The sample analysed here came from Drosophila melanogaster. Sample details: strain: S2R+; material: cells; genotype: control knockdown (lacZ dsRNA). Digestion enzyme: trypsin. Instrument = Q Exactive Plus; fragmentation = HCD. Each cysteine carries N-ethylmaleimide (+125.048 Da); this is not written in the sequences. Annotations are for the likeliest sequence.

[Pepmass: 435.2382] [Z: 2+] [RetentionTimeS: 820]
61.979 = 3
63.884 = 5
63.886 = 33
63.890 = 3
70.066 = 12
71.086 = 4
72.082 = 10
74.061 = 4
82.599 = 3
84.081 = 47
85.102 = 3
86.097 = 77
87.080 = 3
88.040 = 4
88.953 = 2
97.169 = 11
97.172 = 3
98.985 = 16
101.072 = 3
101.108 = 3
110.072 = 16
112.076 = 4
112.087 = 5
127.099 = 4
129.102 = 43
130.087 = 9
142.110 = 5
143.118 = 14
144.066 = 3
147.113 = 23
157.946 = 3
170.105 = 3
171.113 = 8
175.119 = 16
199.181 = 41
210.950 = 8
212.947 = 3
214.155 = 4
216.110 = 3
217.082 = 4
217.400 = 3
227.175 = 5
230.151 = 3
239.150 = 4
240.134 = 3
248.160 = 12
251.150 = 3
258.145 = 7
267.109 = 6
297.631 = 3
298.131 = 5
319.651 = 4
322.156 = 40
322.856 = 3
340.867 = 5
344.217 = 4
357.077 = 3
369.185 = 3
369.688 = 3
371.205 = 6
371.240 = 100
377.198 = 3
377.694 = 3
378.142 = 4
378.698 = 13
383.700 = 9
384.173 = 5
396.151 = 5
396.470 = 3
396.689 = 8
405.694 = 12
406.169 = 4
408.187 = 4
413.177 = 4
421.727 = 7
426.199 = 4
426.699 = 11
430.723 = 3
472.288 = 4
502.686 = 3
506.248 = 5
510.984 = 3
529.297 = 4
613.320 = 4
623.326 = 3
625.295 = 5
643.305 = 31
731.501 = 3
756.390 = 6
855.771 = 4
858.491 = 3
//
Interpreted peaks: 147.113 [y(1) +K]; 248.160 [y(2) +T]; 506.248 [y(4) +EE]; 643.305 [y(5) +H]; 322.156 [y(5)^2]; 756.390 [y(6) +I]; 378.698 [y(6)^2]; 227.175 [b(2) +II]; 129.102 [y(1)-H2O]; 130.087 [y(1)-NH3]; 230.151 [y(2)-H2O]; 625.295 [y(5)-H2O]; 369.688 [y(6)-H2O^2]; 199.181 [a(2)]; 378.142 [HEE-H2O internal]; 396.151 [HEE internal]; 74.061 [T immonium]; 84.081 [K-NH3 immonium]; 86.097 [L/I immonium]; 101.108 [K immonium]; 110.072 [H immonium]
Plausible peptides:
1. IIHEETK (confidence 0.99)
PTMs: none
Formula: C38H64N10O13
Calculated monoisotopic mass: 868.4654 Da
Error: -4.1 ppm
Explained intensity: 45%
Cleavages seen: 5 of 6
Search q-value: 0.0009
Source protein: Filamin-A (cher, Q9VEN1)
Position in protein: 778-784
Precursor neutral mass: 868.462 Da
Order not fixed by the main ion series: none